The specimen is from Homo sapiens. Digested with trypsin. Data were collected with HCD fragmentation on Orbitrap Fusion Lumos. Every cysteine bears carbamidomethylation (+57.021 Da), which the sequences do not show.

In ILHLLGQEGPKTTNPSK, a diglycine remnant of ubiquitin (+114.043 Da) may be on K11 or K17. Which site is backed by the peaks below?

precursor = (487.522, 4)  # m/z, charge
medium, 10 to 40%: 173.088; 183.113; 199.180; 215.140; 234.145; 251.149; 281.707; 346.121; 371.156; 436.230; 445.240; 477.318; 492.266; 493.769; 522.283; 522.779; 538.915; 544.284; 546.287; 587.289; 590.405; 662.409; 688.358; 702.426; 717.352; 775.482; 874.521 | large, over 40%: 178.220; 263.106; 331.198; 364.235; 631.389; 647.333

Fits K11, not K17: y3 at 331.198, y5 at 546.287 and y6 at 647.333. The modification is assigned to K11: ILHLLGQEGPK[+114.0429]TTNPSK.

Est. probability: 99%
What each peak is:
- 364.24: b3
- 331.20: y3
- 647.33: y6
- 590.41: b5
- 199.18: a2
- 477.32: b4
- 493.77: y8(2+)
- 546.29: y5
- 775.48: b7
- 251.15: internal-LH
- 522.28: y9(2+)
- 234.15: y2
- 445.24: y4
- 436.23: y7-H2O(2+)